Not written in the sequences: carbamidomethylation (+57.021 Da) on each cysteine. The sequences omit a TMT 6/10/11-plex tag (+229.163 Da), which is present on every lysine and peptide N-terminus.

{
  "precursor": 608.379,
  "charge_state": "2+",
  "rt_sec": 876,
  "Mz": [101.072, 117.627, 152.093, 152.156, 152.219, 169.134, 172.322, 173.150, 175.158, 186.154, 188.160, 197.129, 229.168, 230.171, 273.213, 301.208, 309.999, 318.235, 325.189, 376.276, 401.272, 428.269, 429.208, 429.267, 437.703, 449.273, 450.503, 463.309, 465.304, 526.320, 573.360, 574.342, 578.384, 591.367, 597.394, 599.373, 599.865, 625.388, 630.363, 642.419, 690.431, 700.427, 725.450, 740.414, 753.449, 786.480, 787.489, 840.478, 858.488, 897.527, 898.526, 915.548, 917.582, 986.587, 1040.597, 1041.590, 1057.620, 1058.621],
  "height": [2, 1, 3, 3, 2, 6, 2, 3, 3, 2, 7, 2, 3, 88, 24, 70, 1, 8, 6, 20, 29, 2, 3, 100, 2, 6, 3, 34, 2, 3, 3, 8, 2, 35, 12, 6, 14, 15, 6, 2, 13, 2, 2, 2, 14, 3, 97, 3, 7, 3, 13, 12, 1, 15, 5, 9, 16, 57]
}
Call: AQPVQSK (0.99)
PTMs: only the fixed ones | Formula: C48[13C]8H96N12[15N]2O15 | Intensity explained: 78% | Source protein: PDZ and LIM domain protein 7 (PDLIM7, Q9NR12) | Protein's organism: Homo sapiens | Observed mass: 1214.743 Da | Stretches of unproven order: none
Assigned peaks:
mz,ion
101.072,Q immonium
169.134,internal PV-CO
197.129,internal PV
230.171,whole tag
273.213,a1
301.208,b1
325.189,internal QPV
376.276,y1
401.272,a2
429.267,b2
449.273,y6-H2O^2
463.309,y2
526.320,b3
573.360,y3-H2O
574.342,y3-NH3
591.367,y3
597.394,a4
599.373,precursor-H2O^2
599.865,precursor-NH3^2
625.388,b4
690.431,y4
725.450,a5
753.449,b5
787.489,y5
840.478,b6
898.526,y6-NH3
915.548,y6

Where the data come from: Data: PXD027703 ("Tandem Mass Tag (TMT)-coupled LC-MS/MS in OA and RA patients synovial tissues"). The sample analysed here came from Homo sapiens. Quantitative proteomics comparing synovial tissue from rheumatoid arthritis and osteoarthritis patients undergoing joint replacement. Patient samples were pooled into three groups per disease, TMT-labelled, combined into one multiplex and fractionated by high pH reversed phase; each run is one fraction of the mixed sample. Sample details: run type: fraction series; material: synovial tissue; mixed groups: rheumatoid arthritis pools and osteoarthritis pools; extract: high pH reversed-phase peptide fraction. Digested with trypsin. Acquired on Q Exactive with HCD.